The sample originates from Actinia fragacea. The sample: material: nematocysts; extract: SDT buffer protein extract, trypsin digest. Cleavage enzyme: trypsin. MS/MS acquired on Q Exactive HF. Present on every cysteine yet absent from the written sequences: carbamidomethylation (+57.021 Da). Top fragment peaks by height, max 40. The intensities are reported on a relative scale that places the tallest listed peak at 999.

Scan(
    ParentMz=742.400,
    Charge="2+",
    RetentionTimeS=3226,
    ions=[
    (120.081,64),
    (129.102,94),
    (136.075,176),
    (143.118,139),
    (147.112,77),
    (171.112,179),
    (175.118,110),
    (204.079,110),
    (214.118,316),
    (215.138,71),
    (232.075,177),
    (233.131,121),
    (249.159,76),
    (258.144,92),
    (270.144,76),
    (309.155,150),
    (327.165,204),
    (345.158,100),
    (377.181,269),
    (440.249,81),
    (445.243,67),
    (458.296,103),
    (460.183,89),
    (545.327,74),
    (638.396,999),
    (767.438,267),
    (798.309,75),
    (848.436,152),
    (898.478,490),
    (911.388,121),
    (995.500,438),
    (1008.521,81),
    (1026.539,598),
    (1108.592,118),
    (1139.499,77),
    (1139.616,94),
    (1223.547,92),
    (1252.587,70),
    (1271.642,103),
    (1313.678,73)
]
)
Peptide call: GLSSIQMEPGPVIR, 0.99
Modified residues: none
Formula: C64H110N18O20S
Monoisotopic mass: 1482.7864 Da
Bond coverage: 8 of 13
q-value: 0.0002
Measured neutral mass: 1482.785 Da
Peaks accounted for:
* 175.12 = y1
* 638.40 = y6
* 767.44 = y7
* 898.48 = y8
* 1026.54 = y9
* 1139.62 = y10
* 1313.68 = y12
* 171.11 = b2
* 258.14 = b3
* 1008.52 = y9-H2O
* 327.17 = b4-H2O
* 440.25 = b5-H2O
* 143.12 = a2